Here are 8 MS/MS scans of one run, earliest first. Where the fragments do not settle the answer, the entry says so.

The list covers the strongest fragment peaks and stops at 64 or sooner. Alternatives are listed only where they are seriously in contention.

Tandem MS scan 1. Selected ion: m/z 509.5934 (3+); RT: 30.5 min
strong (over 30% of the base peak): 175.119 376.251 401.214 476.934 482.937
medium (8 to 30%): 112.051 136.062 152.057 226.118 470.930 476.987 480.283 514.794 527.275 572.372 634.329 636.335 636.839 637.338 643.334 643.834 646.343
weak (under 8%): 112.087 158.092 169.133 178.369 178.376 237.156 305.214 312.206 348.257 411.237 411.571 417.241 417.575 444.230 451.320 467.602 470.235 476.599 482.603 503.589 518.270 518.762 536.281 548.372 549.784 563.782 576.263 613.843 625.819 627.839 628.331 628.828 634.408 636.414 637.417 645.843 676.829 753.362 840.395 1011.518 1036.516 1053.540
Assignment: [TMTpro]-APVSGSRS[Phospho]PER (confidence 95%)
Theoretical neutral mass: 1525.7575 Da
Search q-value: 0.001
What each peak is: 112.087 R-NH3 immonium | 158.092 y1-NH3 | 175.119 y1 | 305.214 whole tag | 348.257 a1 | 376.251 b1 | 401.214 y3 | 470.235 y4-H3PO4 | 476.934 precursor-H3PO4³⁺ | 480.283 b7²⁺ | 503.589 precursor-H2O³⁺ | 514.794 b8-H3PO4²⁺ | 527.275 y10-H3PO4²⁺ | 563.782 b8²⁺ | 572.372 b3 | 576.263 y10²⁺ | 627.839 b10-H3PO4²⁺ | 676.829 b10²⁺ | 1053.540 y10-H3PO4

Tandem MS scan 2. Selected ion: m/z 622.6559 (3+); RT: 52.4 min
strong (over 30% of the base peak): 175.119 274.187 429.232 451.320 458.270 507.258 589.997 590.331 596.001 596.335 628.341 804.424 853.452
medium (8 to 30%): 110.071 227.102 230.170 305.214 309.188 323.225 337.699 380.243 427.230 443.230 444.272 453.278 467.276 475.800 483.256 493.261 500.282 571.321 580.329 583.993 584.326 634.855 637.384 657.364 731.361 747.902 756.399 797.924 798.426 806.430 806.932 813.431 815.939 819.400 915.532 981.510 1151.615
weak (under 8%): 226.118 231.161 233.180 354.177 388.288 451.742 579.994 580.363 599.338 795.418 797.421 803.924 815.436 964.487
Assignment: [TMTpro]-RSS[Phospho]GLQPQGAPEVR (confidence 75%); alternatively [TMTpro]-RS[Phospho]SGLQPQGAPEVR (confidence 25%)
What each peak is (top candidate): 175.119 y1 | 226.118 QP internal | 227.102 PE internal | 231.161 b1²⁺ | 274.187 y2 | 305.214 whole tag | 309.188 b3-H3PO4²⁺ | 337.699 b4-H3PO4²⁺ | 354.177 QPQ internal | 427.230 y8²⁺ | 443.230 b5²⁺ | 458.270 b6-H3PO4²⁺ | 483.256 y4-NH3 | 500.282 y4 | 507.258 b6²⁺ | 571.321 y5 | 589.997 precursor-H3PO4³⁺ | 590.331 precursor-H3PO4³⁺ iso1 | 599.338 b9-H3PO4²⁺ | 628.341 y6 | 634.855 b10-H3PO4²⁺ | 747.902 b12-H3PO4²⁺ | 756.399 y7 | 853.452 y8 | 915.532 b6-H3PO4 | 964.487 y9-NH3 | 981.510 y9 | 1151.615 y11

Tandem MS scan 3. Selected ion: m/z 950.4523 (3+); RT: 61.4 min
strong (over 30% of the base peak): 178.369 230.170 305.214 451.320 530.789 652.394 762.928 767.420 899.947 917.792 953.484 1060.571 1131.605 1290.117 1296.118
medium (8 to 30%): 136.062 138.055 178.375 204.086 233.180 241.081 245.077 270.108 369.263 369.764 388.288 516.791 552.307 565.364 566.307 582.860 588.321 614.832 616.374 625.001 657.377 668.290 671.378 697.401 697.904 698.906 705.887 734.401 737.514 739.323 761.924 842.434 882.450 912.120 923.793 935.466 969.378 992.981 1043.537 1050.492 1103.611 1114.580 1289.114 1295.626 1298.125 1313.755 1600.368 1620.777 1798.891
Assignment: [TMTpro]-TARPNSEAPLS[Phospho]GSEDADDSNK[TMTpro] (confidence 98%)
Theoretical neutral mass: 2848.3373 Da
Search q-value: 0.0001
What each peak is: 245.077 ED internal | 305.214 whole tag | 451.320 y1 | 530.789 b7²⁺ | 565.364 y2 | 566.307 b8²⁺ | 614.832 b9²⁺ | 616.374 b3-NH3 | 652.394 y3 | 671.378 b10²⁺ | 705.887 b11-H3PO4²⁺ | 734.401 b12-H3PO4²⁺ | 767.420 y4 | 842.434 b14-H3PO4²⁺ | 882.450 y5 | 899.947 b15-H3PO4²⁺ | 917.792 precursor-H3PO4³⁺ | 935.466 y6-H2O | 953.484 y6 | 992.981 b17-H3PO4²⁺ | 1043.537 b7-NH3 | 1050.492 y7-H2O | 1060.571 b7 | 1103.611 a8 | 1114.580 b8-NH3 | 1131.605 b8 | 1620.777 y13-H3PO4 | 1798.891 b15-H3PO4

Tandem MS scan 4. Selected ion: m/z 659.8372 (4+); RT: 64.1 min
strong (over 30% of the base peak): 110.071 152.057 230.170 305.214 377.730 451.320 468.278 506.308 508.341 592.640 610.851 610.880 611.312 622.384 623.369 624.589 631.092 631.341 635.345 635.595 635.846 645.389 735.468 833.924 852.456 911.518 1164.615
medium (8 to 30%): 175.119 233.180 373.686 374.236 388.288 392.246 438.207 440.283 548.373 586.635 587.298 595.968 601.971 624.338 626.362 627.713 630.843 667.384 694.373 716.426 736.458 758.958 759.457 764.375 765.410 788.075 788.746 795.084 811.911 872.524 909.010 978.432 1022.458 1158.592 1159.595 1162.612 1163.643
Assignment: [TMTpro]-SS[Phospho]TSDEEPK[TMTpro]DHLNGK[TMTpro] (confidence 40%); alternatively [TMTpro]-SST[Phospho]SDEEPK[TMTpro]DHLNGK[TMTpro] (confidence 25%); alternatively [TMTpro]-SSTS[Phospho]DEEPK[TMTpro]DHLNGK[TMTpro] (confidence 25%)
What each peak is (top candidate): 110.071 H immonium | 305.214 whole tag | 392.246 b1 | 451.320 y1 | 506.308 y8³⁺ | 508.341 y2 | 622.384 y3 | 635.345 precursor-H3PO4⁴⁺ | 635.595 precursor-H3PO4⁴⁺ iso1 | 635.846 precursor-H3PO4⁴⁺ iso2 | 645.389 PK[TMTpro]D internal | 735.468 y4 | 758.958 y8²⁺ | 759.457 y8²⁺ iso1 | 764.375 b5-H3PO4 | 833.924 b10-H3PO4²⁺ | 872.524 y5 | 1022.458 b7-H3PO4

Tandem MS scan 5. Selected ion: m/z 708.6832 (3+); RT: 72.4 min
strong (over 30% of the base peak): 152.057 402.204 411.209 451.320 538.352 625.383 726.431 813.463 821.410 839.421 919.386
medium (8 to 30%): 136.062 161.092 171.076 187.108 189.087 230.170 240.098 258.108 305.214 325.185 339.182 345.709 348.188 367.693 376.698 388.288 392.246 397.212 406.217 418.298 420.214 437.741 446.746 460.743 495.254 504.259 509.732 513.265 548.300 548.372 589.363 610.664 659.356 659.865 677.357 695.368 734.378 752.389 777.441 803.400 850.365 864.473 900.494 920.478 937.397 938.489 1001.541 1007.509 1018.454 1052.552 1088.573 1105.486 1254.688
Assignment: [TMTpro]-SSS[Phospho]FGSVSTSSTSSK[TMTpro] (confidence 50%); alternatively [TMTpro]-SS[Phospho]SFGSVSTSSTSSK[TMTpro] (confidence 45%)
What each peak is (top candidate): 161.092 ST-CO internal | 171.076 ST-H2O internal | 187.108 SV internal | 189.087 ST internal | 305.214 whole tag | 392.246 b1 | 451.320 y1 | 538.352 y2 | 548.300 b3-H3PO4 | 625.383 y3 | 695.368 b4-H3PO4 | 726.431 y4 | 752.389 b5-H3PO4 | 813.463 y5 | 839.421 b6-H3PO4 | 850.365 b5 | 900.494 y6 | 919.386 b6-H2O | 937.397 b6 | 938.489 b7-H3PO4 | 1001.541 y7 | 1018.454 b7-H2O | 1088.573 y8 | 1105.486 b8-H2O

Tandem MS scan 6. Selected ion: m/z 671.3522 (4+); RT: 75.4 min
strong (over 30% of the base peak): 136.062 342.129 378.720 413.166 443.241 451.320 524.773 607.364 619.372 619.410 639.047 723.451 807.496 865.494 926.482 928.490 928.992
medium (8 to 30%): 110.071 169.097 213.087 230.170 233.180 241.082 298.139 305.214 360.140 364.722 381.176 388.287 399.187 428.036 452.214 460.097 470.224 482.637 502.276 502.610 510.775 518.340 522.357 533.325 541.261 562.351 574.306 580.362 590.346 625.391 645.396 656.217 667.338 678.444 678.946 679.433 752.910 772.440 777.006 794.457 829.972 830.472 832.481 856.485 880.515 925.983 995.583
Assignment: [Acetyl]-SETAPAETAAPAPVEK[TMTpro]S[Phospho]PAK[TMTpro] (confidence 90%)
Theoretical neutral mass: 2681.3810 Da
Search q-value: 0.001
What each peak is: 241.082 b2-H2O | 298.139 PAE internal | 305.214 whole tag | 342.129 b3-H2O | 360.140 b3 | 399.187 ETAP internal | 413.166 b4-H2O | 451.320 y1 | 470.224 PAETA internal | 522.357 y2 | 541.261 PAETAA internal | 619.410 y3 | 625.391 y6-H3PO4²⁺ | 723.451 y8-H3PO4²⁺ | 772.440 y8²⁺ | 807.496 y10-H3PO4²⁺ | 856.485 y10²⁺

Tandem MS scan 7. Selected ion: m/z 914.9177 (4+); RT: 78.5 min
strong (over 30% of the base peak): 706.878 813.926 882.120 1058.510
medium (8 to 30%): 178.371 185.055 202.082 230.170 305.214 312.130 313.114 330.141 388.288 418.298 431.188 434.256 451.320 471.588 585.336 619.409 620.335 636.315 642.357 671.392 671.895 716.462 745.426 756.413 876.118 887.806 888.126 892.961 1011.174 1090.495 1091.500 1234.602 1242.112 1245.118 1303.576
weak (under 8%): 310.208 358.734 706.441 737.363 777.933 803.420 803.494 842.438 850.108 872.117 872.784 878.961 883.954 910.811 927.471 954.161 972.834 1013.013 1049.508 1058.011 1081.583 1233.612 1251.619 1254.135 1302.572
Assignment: [TMTpro]-ESDTK[TMTpro]NEVNGTS[Phospho]EDIK[TMTpro]SEGDTQS[Phospho]N (confidence 35%); alternatively [TMTpro]-ESDTK[TMTpro]NEVNGTSEDIK[TMTpro]S[Phospho]EGDTQS[Phospho]N (confidence 30%); alternatively [TMTpro]-ESDTK[TMTpro]NEVNGT[Phospho]SEDIK[TMTpro]SEGDTQS[Phospho]N (confidence 15%); alternatively anything else (confidence 20%)
What each peak is (top candidate): 202.082 y2-H3PO4 | 305.214 whole tag | 330.141 y3-H3PO4 | 431.188 y4-H3PO4 | 434.256 b1 | 585.336 b5²⁺ | 636.315 b3 | 642.357 b6²⁺ | 706.878 b7²⁺ | 737.363 b4 | 756.413 b8²⁺ | 883.954 b11-NH3²⁺ | 1251.619 y9-H3PO4

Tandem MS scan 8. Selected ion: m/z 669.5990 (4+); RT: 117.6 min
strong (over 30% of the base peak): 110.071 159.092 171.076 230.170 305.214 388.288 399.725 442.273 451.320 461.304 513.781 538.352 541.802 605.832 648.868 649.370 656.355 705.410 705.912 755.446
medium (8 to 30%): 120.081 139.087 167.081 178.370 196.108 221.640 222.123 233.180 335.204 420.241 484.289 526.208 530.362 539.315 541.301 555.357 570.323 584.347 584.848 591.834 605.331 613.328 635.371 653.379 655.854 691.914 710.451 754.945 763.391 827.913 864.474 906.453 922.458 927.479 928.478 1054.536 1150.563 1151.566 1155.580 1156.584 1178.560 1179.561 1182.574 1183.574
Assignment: [TMTpro]-HLNEIDLFHC[Carbamidomethyl]IDPNDSK[TMTpro] (confidence 99%)
Theoretical neutral mass: 2674.3670 Da
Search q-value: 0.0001
What each peak is: 110.071 H immonium | 120.081 F immonium | 221.640 b1²⁺ | 305.214 whole tag | 335.204 b3²⁺ | 399.725 b4²⁺ | 442.273 b1 | 451.320 y1 | 513.781 b6²⁺ | 526.208 HC[Carbamidomethyl]ID internal | 538.352 y2 | 555.357 b2 | 570.323 b7²⁺ | 635.371 y3-H2O | 653.379 y3 | 864.474 y5 | 906.453 b12²⁺

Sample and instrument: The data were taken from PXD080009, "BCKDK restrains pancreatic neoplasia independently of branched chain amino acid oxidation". Species of origin: Mus musculus. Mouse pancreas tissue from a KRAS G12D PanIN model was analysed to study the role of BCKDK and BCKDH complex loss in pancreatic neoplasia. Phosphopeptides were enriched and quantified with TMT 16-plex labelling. Recorded for this sample: material: pancreas tissue; extract: phosphopeptide enrichment (Fe-NTA). Peptides were produced with trypsin as the protease. Which instrument and fragmentation? Orbitrap Fusion Lumos and HCD.